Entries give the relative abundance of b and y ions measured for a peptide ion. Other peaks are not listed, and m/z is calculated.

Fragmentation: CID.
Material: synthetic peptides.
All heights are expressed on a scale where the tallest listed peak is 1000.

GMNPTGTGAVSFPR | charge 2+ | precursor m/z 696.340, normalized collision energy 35
272.1717(168) "y(2)", 303.1122(88) "b(3)", 367.2032(1) "y(7)++"
400.1649(14) "b(4)", 419.2401(245) "y(3)", 446.2378(7) "y(9)++"
496.7616(9) "y(10)++", 501.2126(48) "b(5)", 506.2722(395) "y(4)"
545.2880(1000) "y(11)++", 558.2341(50) "b(6)", 602.3094(905) "y(12)++"
605.3406(186) "y(5)", 659.2817(89) "b(7)", 667.8297(13) "y(13)++"
676.3777(83) "y(6)", 716.3032(18) "b(8)", 733.3992(357) "y(7)"
787.3403(63) "b(9)", 834.4468(142) "y(8)", 886.4088(160) "b(10)"
891.4683(214) "y(9)", 973.4407(142) "b(11)", 992.5160(76) "y(10)"
1089.5687(651) "y(11)", 1120.5092(163) "b(12)", 1203.6117(42) "y(12)"
1217.5619(8) "b(13)"

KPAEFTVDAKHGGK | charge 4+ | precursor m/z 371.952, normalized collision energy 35
131.0815(1) "y(3)++", 133.4097(1) "y(4)+++", 147.1128(36) "y(1)"
149.0997(1) "b(3)++", 176.1080(2) "y(5)+++", 199.6110(117) "y(4)++"
199.7871(117) "y(6)+++", 204.1343(6) "y(2)", 213.6210(17) "b(4)++"
226.1550(51) "b(2)", 238.1294(34) "y(7)+++", 261.1557(30) "y(3)"
263.6584(25) "y(5)++", 271.1522(169) "y(8)+++", 287.1552(13) "b(5)++"
297.1921(27) "b(3)", 299.1770(216) "y(6)++", 304.8348(165) "y(9)+++"
337.6790(102) "b(6)++", 356.6905(408) "y(7)++", 363.1976(1000) "b(10)+++"
387.2133(25) "b(7)++", 398.2146(66) "y(4)", 406.2247(447) "y(8)++"
408.8839(59) "b(11)+++", 426.2347(147) "b(4)", 444.7267(64) "b(8)++"
446.8982(246) "b(13)+++", 456.7485(433) "y(9)++", 480.2453(393) "b(9)++"
526.3096(22) "y(5)", 530.2827(225) "y(10)++", 544.2928(12) "b(10)++"
573.3031(105) "b(5)", 594.8040(11) "y(11)++", 597.3467(28) "y(6)"
630.3226(15) "y(12)++", 641.3329(3) "b(12)++", 674.3508(55) "b(6)"
712.3737(17) "y(7)", 773.4192(2) "b(7)", 888.4462(2) "b(8)"

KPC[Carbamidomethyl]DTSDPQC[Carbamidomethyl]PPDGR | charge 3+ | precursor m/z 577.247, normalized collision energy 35
174.0873(1) "y(3)++", 175.1190(5) "y(1)", 222.6137(12) "y(4)++"
226.1550(72) "b(2)", 232.1404(49) "y(2)", 271.1401(292) "y(5)++"
301.6338(6) "b(5)++", 345.1498(3) "b(6)++", 347.1674(61) "y(3)"
351.1554(191) "y(6)++", 386.1856(32) "b(3)", 415.1847(10) "y(7)++"
444.2201(117) "y(4)", 451.1896(23) "b(8)++", 463.7111(415) "y(8)++"
501.2126(57) "b(4)", 515.2189(295) "b(9)++", 521.2245(29) "y(9)++"
541.2729(946) "y(5)", 564.7405(62) "y(10)++", 595.2343(1000) "b(10)++"
602.2603(8) "b(5)", 615.2644(9) "y(11)++", 643.7606(57) "b(11)++"
672.7779(10) "y(12)++", 689.2923(29) "b(6)", 692.2870(12) "b(12)++"
701.3035(288) "y(6)", 749.8005(53) "b(13)++", 752.7932(6) "y(13)++"
778.3112(12) "b(14)++", 801.3196(11) "y(14)++", 804.3193(396) "b(7)"
829.3621(25) "y(7)", 901.3720(32) "b(8)", 926.4149(6) "y(8)"
1029.4305(92) "b(9)", 1041.4418(1) "y(9)", 1128.4739(1) "y(10)"
1189.4612(98) "b(10)"

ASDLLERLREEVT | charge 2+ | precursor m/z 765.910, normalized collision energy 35
219.1339(2) "y(2)", 274.1034(22) "b(3)", 348.1765(1) "y(3)"
387.1874(20) "b(4)", 393.2112(5) "b(7)++", 451.7563(120) "y(7)++"
477.2191(3) "y(4)", 500.2715(19) "b(5)", 516.2776(19) "y(8)++"
527.8038(100) "b(9)++", 572.8196(17) "y(9)++", 592.3251(207) "b(10)++"
629.3141(1000) "b(6)", 629.3617(1000) "y(10)++", 633.3203(53) "y(5)"
656.8464(736) "b(11)++", 686.8752(58) "y(11)++", 706.3806(326) "b(12)++"
730.3912(27) "y(12)++", 746.4043(63) "y(6)", 785.4152(41) "b(7)"
898.4993(35) "b(8)", 902.5054(40) "y(7)", 1031.5480(8) "y(8)"
1054.6003(10) "b(9)", 1144.6321(3) "y(9)", 1183.6429(2) "b(10)"
1312.6855(4) "b(11)", 1411.7540(1) "b(12)", 1459.7751(1) "y(12)"

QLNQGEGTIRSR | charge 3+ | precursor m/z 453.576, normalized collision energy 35
175.1190(6) "y(1)", 209.6297(7) "y(3)++", 242.1499(28) "b(2)"
262.1510(5) "y(2)", 266.1717(17) "y(4)++", 316.6956(28) "y(5)++"
345.2063(288) "y(6)++", 356.1928(58) "b(3)", 409.7276(64) "y(7)++"
418.2521(8) "y(3)", 438.2383(1000) "y(8)++", 484.2514(3) "b(4)"
502.2676(264) "y(9)++", 559.2891(227) "y(10)++", 592.8046(12) "b(11)++"
615.8311(45) "y(11)++", 632.3839(1) "y(5)", 670.3155(3) "b(6)"
727.3369(1) "b(7)", 818.4479(1) "y(7)", 828.3846(1) "b(8)"

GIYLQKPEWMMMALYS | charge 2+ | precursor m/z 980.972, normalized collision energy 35
334.1761(217) "b(3)", 382.1973(77) "y(3)", 447.2602(304) "b(4)"
453.2344(57) "y(4)", 465.2582(36) "b(8)++", 558.2979(56) "b(9)++"
575.3188(585) "b(5)", 584.2748(108) "y(5)", 623.8181(40) "b(10)++"
689.3383(112) "b(11)++", 703.4138(1000) "b(6)", 715.3154(119) "y(6)"
754.8586(378) "b(12)++", 757.8456(27) "y(12)++", 800.4665(115) "b(7)"
814.3877(236) "y(13)++", 846.3558(168) "y(7)", 929.5091(329) "b(8)"
952.4614(10) "y(15)++", 1032.4352(88) "y(8)", 1115.5884(420) "b(9)"
1161.4778(131) "y(9)", 1246.6289(500) "b(10)", 1258.5305(571) "y(10)"
1377.6694(421) "b(11)", 1386.6255(294) "y(11)", 1508.7098(480) "b(12)"
1514.6841(71) "y(12)", 1579.7469(602) "b(13)", 1627.7681(27) "y(13)"
1692.8311(239) "b(14)"

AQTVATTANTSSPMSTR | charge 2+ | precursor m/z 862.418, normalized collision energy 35
276.1666(59) "y(2)", 301.1506(30) "b(3)", 363.1987(93) "y(3)"
400.2191(41) "b(4)", 433.7055(30) "y(8)++", 471.2562(85) "b(5)"
494.2391(39) "y(4)", 526.2455(15) "y(10)++", 572.3038(83) "b(6)"
576.7693(20) "y(11)++", 591.2919(1000) "y(5)", 627.2932(24) "y(12)++"
673.3515(67) "b(7)", 678.3239(599) "y(6)", 712.3459(59) "y(14)++"
744.3887(235) "b(8)", 762.8698(118) "y(15)++", 765.3560(330) "y(7)"
866.4036(17) "y(8)", 959.4792(177) "b(10)", 980.4466(663) "y(9)"
1046.5112(206) "b(11)", 1051.4836(539) "y(10)", 1133.5433(289) "b(12)"
1152.5314(394) "y(11)", 1253.5791(554) "y(12)", 1324.6162(417) "y(13)"
1361.6366(96) "b(14)", 1423.6846(10) "y(14)", 1448.6686(17) "b(15)"
1524.7323(50) "y(15)", 1549.7163(31) "b(16)"

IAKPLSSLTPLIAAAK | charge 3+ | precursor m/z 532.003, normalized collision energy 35
147.1128(1) "y(1)", 157.1153(6) "b(3)++", 185.1284(20) "b(2)"
205.6417(1) "b(4)++", 218.1499(7) "y(2)", 237.1577(1) "y(5)++"
262.1837(2) "b(5)++", 289.1870(13) "y(3)", 305.6998(3) "b(6)++"
313.2234(28) "b(3)", 342.2262(679) "y(7)++", 349.2158(17) "b(7)++"
360.2242(30) "y(4)", 392.7500(237) "y(8)++", 405.7578(216) "b(8)++"
410.2762(5) "b(4)", 449.2920(13) "y(9)++", 456.2816(922) "b(9)++"
473.3082(68) "y(5)", 492.8080(10) "y(10)++", 504.8080(8) "b(10)++"
523.3602(22) "b(5)", 536.3240(1) "y(11)++", 561.3501(22) "b(11)++"
586.3923(59) "y(6)", 610.3923(31) "b(6)", 617.8921(19) "b(12)++"
641.3925(9) "y(13)++", 653.4106(16) "b(13)++", 683.4450(1000) "y(7)"
688.9292(7) "b(14)++", 697.4243(72) "b(7)", 705.4399(83) "y(14)++"
724.4478(15) "b(15)++", 740.9585(30) "y(15)++", 784.4927(241) "y(8)"
810.5084(115) "b(8)", 897.5768(9) "y(9)", 911.5560(225) "b(9)"
984.6088(1) "y(10)", 1008.6088(1) "b(10)", 1071.6409(1) "y(11)"
1121.6929(1) "b(11)", 1281.7777(1) "y(13)"

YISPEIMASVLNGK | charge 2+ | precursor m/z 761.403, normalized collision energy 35
277.1547(131) "b(2)", 318.1772(91) "y(3)", 364.1867(216) "b(3)"
410.2233(8) "y(8)++", 431.2613(109) "y(4)", 461.2395(10) "b(4)"
530.3297(89) "y(5)", 531.2866(18) "y(10)++", 579.8130(817) "y(11)++"
590.2820(94) "b(5)", 617.3617(230) "y(6)", 623.3290(276) "y(12)++"
679.8710(88) "y(13)++", 688.3988(354) "y(7)", 703.3661(317) "b(6)"
819.4393(855) "y(8)", 834.4066(119) "b(7)", 905.4437(84) "b(8)"
932.5234(329) "y(9)", 992.4758(24) "b(9)", 1061.5659(71) "y(10)"
1091.5442(59) "b(10)", 1158.6188(1000) "y(11)", 1204.6282(43) "b(11)"
1245.6508(472) "y(12)", 1318.6711(27) "b(12)", 1358.7349(4) "y(13)"
1375.6926(11) "b(13)"

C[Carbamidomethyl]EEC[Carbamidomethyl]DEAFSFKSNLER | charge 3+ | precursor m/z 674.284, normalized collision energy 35
209.1264(4) "y(3)++", 266.1479(3) "y(4)++", 290.0805(85) "b(2)"
304.1616(7) "y(2)", 373.7114(13) "y(6)++", 417.2456(13) "y(3)"
419.1231(113) "b(3)", 447.2456(63) "y(7)++", 490.7616(118) "y(8)++"
531.2885(31) "y(4)", 564.2958(97) "y(9)++", 579.1537(10) "b(4)"
599.8144(164) "y(10)++", 618.3206(168) "y(5)", 664.3357(96) "y(11)++"
694.1807(19) "b(5)", 702.2657(15) "b(11)++", 721.8492(233) "y(12)++"
746.4155(50) "y(6)", 801.8645(525) "y(13)++", 802.8032(63) "b(13)++"
823.2233(10) "b(6)", 859.3453(18) "b(14)++", 866.3858(1000) "y(14)++"
893.4839(25) "y(7)", 894.2604(31) "b(7)", 930.9070(85) "y(15)++"
980.5160(23) "y(8)", 1041.3289(14) "b(8)", 1127.5844(16) "y(9)"
1128.3608(7) "b(9)", 1275.4293(1) "b(10)", 1327.6641(4) "y(11)"
1442.6910(2) "y(12)", 1604.5992(1) "b(13)"